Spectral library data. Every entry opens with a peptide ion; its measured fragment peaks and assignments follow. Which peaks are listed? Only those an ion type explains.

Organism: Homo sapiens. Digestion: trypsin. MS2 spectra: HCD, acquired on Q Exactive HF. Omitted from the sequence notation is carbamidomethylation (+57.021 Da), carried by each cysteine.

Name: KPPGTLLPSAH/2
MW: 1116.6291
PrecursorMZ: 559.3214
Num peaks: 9
156.08 999 y_1
208.15 119 b_2-18
226.15 184 b_2
411.20 591 y_4
446.75 148 y_9^2
495.27 916 y_10^2
524.28 181 y_5
892.49 437 y_9
962.57 126 b_10
Conf.: 99%